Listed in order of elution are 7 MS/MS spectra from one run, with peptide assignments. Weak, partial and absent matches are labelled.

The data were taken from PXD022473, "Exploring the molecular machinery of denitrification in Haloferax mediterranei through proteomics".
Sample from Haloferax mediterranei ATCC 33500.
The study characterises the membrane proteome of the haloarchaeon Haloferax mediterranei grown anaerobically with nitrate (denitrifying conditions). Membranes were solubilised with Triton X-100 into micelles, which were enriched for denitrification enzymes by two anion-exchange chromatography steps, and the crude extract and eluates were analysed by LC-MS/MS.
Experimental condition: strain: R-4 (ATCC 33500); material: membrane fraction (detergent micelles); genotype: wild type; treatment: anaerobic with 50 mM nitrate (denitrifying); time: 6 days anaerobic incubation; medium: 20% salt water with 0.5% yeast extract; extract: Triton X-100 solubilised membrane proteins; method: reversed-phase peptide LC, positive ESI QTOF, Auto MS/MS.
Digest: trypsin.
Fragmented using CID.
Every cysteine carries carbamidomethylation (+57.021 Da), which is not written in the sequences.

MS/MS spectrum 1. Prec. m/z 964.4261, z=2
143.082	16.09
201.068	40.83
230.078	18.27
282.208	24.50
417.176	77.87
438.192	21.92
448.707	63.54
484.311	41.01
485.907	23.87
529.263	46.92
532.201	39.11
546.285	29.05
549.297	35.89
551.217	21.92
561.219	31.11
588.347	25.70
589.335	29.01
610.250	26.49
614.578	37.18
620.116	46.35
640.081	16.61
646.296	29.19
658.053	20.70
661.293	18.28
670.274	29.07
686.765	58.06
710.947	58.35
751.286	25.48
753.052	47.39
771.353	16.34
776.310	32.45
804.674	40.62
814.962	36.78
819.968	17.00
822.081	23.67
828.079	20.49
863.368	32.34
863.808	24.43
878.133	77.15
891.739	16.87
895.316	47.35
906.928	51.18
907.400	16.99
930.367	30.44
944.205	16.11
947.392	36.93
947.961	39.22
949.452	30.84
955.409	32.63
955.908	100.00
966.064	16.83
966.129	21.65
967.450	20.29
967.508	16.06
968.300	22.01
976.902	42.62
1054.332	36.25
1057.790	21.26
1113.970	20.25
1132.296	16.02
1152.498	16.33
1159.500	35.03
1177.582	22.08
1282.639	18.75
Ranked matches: {"DLANDAELDGCSVAAAASR with a sodium ion in place of a proton (+21.982 Da); the site is not settled": "35%", "other": "65%"}
Explained peaks:
529.263 y6-NH3
551.217 b5
751.286 b7
949.452 y10
955.409 prec-H2O^2
955.908 prec-NH3^2
1177.582 y12

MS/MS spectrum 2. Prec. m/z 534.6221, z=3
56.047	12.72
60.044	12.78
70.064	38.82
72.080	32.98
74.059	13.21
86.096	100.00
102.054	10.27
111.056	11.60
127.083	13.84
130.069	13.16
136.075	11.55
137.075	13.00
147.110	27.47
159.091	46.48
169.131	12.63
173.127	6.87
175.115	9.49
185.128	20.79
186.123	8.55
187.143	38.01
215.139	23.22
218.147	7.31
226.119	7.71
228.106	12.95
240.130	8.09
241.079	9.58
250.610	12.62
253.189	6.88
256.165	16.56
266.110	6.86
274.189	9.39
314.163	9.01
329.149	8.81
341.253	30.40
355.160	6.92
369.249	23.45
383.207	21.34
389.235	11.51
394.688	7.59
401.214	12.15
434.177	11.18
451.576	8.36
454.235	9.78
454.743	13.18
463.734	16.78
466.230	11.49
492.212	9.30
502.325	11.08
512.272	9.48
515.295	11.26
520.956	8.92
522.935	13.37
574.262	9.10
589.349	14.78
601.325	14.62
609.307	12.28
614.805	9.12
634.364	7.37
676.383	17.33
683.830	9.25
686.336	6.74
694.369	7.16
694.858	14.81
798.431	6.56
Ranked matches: {"LTWPQEK(+43.01)SSILEK": "90%"}
Explained peaks:
60.044 Imm-S
70.064 Imm-P
74.059 y1^2
86.096 Imm-L/I
102.054 Imm-E
130.069 y2-NH3^2
147.110 y1
159.091 Imm-W
187.143 a2
215.139 b2
355.160 int. PQE
383.207 b3-H2O
389.235 y3
401.214 b3
454.743 b7-H2O^2
463.734 b7^2
502.325 y4
589.349 y5
601.325 y10^2
609.307 b5-NH3
676.383 y6
694.369 y11^2

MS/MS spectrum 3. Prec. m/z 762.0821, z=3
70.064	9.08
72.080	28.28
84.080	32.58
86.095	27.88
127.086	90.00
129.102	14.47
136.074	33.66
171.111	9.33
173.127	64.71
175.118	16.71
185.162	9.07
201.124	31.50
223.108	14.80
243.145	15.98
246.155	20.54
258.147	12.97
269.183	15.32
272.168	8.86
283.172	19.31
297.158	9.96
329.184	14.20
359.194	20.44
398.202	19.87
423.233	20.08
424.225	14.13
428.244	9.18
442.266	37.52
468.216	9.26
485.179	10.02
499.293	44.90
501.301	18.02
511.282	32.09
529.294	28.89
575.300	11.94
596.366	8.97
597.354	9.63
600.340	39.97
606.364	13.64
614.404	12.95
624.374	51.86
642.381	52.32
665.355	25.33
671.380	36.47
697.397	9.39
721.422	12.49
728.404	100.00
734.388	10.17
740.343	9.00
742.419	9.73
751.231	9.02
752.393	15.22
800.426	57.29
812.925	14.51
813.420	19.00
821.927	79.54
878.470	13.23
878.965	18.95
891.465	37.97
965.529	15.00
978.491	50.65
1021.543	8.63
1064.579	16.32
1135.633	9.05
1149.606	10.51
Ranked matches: {"TVGTGILPPEVAK(+43.01)SYGATGPVAR": "90%"}
Explained peaks:
70.064 Imm-P
72.080 Imm-V
86.095 Imm-L/I
136.074 Imm-Y
171.111 int. GI
173.127 a2
175.118 y1
201.124 b2
243.145 int. AK(+43.01)
246.155 y2
258.147 b3
359.194 b4
398.202 b5-H2O
499.293 y5
501.301 a6
511.282 b6-H2O
529.294 b6
575.300 y11^2
600.340 y6
624.374 b7-H2O
642.381 b7
665.355 int. PPEVAK(+43.01)
671.380 y7
697.397 b14^2
721.422 b8-H2O
728.404 y8
812.925 y16-H2O^2
813.420 y16-NH3^2
821.927 y16^2
878.470 y17^2
878.965 y17^2 13C
891.465 y9
965.529 b10
978.491 y10
1064.579 b11
1135.633 b12
1149.606 y11

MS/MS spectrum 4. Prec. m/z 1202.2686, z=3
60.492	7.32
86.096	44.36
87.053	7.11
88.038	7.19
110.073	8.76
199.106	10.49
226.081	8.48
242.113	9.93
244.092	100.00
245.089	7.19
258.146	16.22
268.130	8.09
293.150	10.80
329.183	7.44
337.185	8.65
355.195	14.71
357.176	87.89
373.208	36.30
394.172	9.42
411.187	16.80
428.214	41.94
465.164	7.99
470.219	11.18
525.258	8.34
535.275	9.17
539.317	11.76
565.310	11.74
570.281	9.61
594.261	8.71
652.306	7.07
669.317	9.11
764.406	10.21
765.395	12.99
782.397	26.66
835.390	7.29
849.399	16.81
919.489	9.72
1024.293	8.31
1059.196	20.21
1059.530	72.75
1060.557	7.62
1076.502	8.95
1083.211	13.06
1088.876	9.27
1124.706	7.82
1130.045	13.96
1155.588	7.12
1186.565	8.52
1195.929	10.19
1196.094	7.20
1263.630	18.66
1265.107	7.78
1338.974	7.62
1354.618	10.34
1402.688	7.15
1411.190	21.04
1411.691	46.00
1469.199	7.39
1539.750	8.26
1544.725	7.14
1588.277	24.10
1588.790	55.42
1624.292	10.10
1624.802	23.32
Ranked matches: {"NEIAPGSLPAQGPLPTSFGVHNDNIVQPTYDPEK at M+2": "75%", "NEIAPGSLPAQGPLPTSFGVHNDN(+0.98)IVQPTYDPEK at M+1": "5%", "NEIAPGSLPAQGPLPTSFGVHN(+0.98)DNIVQPTYDPEK at M+1": "5%", "other": "15%"}
Explained peaks, assuming the first:
86.096 Imm-L/I
88.038 Imm-D
110.073 Imm-H
199.106 int. PT
226.081 b2-H2O
242.113 int. PGS
244.092 b2
258.146 y2-H2O
329.183 a3
355.195 y3-H2O
357.176 b3
373.208 y3
411.187 b4-NH3
428.214 b4
470.219 y4-H2O
525.258 b5
652.306 b7-NH3
669.317 b7
764.406 b8-H2O
782.397 b8
835.390 y14^2
849.399 y7
1060.557 b11-H2O
1195.929 prec-NH3^3
1402.688 y26-NH3^2
1411.190 y26^2
1411.691 y26^2 13C
1539.750 y29^2
1588.277 y30^2
1588.790 y30^2 13C

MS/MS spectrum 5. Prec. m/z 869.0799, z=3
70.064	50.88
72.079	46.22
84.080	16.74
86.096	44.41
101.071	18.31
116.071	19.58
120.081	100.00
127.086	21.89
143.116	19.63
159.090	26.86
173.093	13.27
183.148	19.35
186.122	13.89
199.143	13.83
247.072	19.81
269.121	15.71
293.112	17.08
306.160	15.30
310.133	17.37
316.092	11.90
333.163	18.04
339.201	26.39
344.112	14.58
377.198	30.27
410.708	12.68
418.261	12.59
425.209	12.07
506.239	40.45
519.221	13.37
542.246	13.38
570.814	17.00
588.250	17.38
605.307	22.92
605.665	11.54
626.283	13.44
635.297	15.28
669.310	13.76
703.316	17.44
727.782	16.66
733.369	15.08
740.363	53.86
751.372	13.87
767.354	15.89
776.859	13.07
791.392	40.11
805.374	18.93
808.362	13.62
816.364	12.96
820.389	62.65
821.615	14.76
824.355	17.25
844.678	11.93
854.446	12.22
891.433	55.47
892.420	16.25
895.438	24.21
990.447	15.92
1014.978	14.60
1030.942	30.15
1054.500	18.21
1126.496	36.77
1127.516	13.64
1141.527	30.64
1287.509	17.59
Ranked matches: {"ETGK(+43.01)EVEYFPLQSYASQVEAMR": "75%", "(+43.01)-ETGKEVEYFPLQSYASQVEAMR": "10%", "other": "15%"}
Explained peaks, assuming the first:
70.064 Imm-P
72.079 Imm-V
86.096 Imm-L/I
101.071 Imm-Q
120.081 Imm-F
293.112 int. EY
306.160 y2
339.201 int. PLQ
377.198 y3
410.708 y7^2
506.239 y4
605.307 y5
626.283 y11-H2O^2
635.297 y11^2
669.310 b6-H2O
733.369 y6
740.363 y13^2
767.354 b13-H2O^2
805.374 y14-NH3^2
816.364 b7
820.389 y7
891.433 y8
895.438 y15^2
1054.500 y9
1126.496 b9
1141.527 y10

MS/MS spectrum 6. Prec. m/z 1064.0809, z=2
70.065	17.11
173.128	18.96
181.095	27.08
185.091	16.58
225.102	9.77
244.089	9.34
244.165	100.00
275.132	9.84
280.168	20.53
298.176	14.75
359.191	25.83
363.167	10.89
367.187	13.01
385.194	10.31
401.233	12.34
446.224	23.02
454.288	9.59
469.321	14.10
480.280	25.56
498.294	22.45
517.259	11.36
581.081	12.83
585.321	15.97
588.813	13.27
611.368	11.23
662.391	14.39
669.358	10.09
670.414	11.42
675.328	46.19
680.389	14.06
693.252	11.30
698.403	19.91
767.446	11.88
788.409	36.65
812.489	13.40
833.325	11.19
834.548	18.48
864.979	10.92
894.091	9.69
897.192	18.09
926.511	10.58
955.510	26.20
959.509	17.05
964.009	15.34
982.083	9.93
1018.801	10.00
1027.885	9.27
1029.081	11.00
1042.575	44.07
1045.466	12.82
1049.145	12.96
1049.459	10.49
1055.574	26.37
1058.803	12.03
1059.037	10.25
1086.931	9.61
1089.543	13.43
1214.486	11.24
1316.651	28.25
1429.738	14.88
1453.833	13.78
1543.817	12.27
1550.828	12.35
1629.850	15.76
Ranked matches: {"LSPTVSIIDIEK(+43.01)LGTASDPK": "90%"}
Explained peaks:
70.065 Imm-P
173.128 a2
185.091 int. SP
244.165 y2
280.168 b3-H2O
298.176 b3
359.191 y3
446.224 y4
480.280 b5-H2O
498.294 b5
517.259 y5
585.321 b6
670.414 a7
675.328 y7
680.389 b7-H2O
698.403 b7
788.409 y8
864.979 y16^2
926.511 b9
955.510 y18-NH3^2
959.509 y9
964.009 y18^2
1055.574 prec-NH3^2
1316.651 y12
1429.738 y13
1629.850 y15

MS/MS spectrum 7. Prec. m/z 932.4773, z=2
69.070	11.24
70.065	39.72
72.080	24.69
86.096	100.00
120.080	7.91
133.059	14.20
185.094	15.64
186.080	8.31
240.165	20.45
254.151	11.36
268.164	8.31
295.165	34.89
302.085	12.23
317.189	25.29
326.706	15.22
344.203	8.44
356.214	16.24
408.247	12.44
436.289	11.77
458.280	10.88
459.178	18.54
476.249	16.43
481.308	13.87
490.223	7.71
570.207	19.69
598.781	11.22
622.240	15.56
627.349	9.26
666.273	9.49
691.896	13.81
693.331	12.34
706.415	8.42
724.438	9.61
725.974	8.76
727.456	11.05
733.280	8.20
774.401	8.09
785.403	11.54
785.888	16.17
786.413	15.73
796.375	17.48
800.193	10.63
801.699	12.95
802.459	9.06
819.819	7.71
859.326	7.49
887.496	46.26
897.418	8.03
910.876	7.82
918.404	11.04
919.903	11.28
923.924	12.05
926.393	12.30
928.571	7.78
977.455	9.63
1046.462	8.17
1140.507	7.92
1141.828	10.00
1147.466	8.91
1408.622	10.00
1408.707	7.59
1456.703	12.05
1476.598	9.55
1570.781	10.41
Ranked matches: {"FLPVGPIYPDNDQLIY": "60%", "other": "40%"}
Explained peaks:
70.065 Imm-P
72.080 Imm-V
86.096 Imm-L/I
120.080 Imm-F
268.164 int. GPI
295.165 y2
408.247 y3
627.349 int. PVGPIY
706.415 b7-H2O
724.438 b7
887.496 b8
977.455 y8
1140.507 y9
1456.703 b13